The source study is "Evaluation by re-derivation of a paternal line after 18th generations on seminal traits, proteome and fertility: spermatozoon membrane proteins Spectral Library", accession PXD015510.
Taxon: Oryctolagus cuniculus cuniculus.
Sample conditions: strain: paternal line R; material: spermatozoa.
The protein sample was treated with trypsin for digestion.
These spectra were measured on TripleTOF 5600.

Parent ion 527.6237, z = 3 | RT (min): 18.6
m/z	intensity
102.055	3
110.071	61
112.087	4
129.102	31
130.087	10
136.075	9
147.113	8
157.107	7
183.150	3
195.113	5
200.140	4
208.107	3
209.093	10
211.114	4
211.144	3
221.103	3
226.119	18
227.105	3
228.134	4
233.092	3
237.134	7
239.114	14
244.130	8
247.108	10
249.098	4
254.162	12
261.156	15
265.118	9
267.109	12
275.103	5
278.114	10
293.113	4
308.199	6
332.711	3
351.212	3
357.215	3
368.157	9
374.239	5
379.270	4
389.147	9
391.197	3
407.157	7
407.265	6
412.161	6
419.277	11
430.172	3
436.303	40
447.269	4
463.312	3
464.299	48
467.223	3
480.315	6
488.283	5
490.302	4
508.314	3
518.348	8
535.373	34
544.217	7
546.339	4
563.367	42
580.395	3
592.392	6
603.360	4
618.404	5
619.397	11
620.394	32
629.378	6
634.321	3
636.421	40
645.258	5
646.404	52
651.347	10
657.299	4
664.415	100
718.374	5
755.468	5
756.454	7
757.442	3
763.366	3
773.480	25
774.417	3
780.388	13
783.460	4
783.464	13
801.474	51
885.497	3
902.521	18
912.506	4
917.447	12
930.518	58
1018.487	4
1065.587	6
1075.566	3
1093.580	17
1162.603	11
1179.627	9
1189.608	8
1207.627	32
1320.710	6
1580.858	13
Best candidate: RPPIVTHEYNLNK, probability 99%
Mods: none
Elemental formula: C71H113N21O20
Precursor mass error: +1.4 ppm
Intensity explained: 82%
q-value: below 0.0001
Measured neutral mass: 1579.849 Da
Fragment ions: {"y1": 147.113, "y2": 261.156, "y3": 374.239, "y4": 488.283, "y5": 651.347, "y6": 780.388, "y7": 917.447, "b2": 254.162, "b3": 351.212, "b4": 464.299, "b5": 563.367, "b6": 664.415, "b6^2": 332.711, "b7": 801.474, "b8": 930.518, "b9": 1093.580, "b10": 1207.627, "b11": 1320.710, "y1-H2O": 129.102, "y1-NH3": 130.087, "y2-NH3": 244.130, "y3-NH3": 357.215, "y5-NH3": 634.321, "y6-NH3": 763.366, "b2-NH3": 237.134, "b4-NH3": 447.269, "b5-NH3": 546.339, "b6-H2O": 646.404, "b7-H2O": 783.464, "b8-H2O": 912.506, "b9-H2O": 1075.566, "b10-H2O": 1189.608, "a4": 436.303, "a5": 535.373, "a6": 636.421, "a7": 773.480, "a8": 902.521, "a9": 1065.587, "a10": 1179.627, "precursor": 1580.858, "PI-CO internal": 183.150, "PP internal": 195.113, "NL-CO internal": 200.140, "PI internal": 211.144, "TH-H2O internal": 221.103, "NL internal": 228.134, "TH internal": 239.114, "HE-H2O internal": 249.098, "EY-CO internal": 265.118, "HE internal": 267.109, "EY-H2O internal": 275.103, "YN internal": 278.114, "EY internal": 293.113, "PPI internal": 308.199, "THE internal": 368.157, "EYN-H2O internal": 389.147, "YNL internal": 391.197, "EYN internal": 407.157, "PPIV internal": 407.265, "HEY-H2O internal": 412.161, "HEY internal": 430.172, "VTHE internal": 467.223, "PPIVT internal": 508.314, "HEYN internal": 544.217, "E immonium": 102.055, "H immonium": 110.071, "R-NH3 immonium": 112.087, "Y immonium": 136.075}